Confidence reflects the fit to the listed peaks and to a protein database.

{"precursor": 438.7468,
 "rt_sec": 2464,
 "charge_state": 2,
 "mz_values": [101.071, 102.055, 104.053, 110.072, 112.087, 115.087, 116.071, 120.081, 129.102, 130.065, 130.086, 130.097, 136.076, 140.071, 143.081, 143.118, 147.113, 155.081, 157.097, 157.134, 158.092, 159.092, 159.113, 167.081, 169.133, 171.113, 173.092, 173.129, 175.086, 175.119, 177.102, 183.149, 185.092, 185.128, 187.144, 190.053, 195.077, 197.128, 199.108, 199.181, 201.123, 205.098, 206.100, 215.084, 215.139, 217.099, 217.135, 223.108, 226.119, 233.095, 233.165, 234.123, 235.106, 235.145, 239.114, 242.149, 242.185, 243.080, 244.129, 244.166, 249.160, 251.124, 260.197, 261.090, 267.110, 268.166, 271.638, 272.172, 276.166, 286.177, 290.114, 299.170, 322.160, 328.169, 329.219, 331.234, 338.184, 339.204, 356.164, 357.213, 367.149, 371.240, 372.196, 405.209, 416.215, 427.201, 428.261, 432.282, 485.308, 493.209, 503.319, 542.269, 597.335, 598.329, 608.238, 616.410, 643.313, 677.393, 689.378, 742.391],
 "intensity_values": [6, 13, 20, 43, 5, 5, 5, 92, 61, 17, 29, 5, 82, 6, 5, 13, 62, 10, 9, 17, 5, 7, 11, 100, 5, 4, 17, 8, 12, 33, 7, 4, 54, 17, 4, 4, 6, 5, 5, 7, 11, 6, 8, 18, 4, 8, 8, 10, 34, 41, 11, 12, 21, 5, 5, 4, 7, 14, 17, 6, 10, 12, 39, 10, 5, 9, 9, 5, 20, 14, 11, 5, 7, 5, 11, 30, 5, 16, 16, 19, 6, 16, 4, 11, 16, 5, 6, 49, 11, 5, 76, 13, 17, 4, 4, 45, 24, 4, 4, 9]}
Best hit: EMLATALK
Certainty: 99%
Formula: C38H69N9O12S
Theoretical neutral mass: 875.4786 Da
Mass error: +0.5 ppm
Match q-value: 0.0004
Measured neutral mass: 875.479 Da
Ions assigned: 102.055 (a1); 104.053 (imm M); 129.102 (y1-H2O); 130.086 (y1-NH3); 147.113 (y1); 226.119 (ATA-H2O internal); 233.095 (a2); 242.185 (y2-H2O); 243.080 (b2-H2O); 244.129 (ATA internal); 260.197 (y2); 261.090 (b2); 268.166 (LAT-H2O internal); 286.177 (LAT internal); 331.234 (y3); 356.164 (b3-H2O); 357.213 (LATA internal); 427.201 (b4-H2O); 432.282 (y4); 485.308 (y5-H2O); 503.319 (y5)

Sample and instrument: organism=Drosophila melanogaster. Peptides were produced with trypsin as the protease. Fragmentation was carried out by HCD, with Q Exactive as the instrument.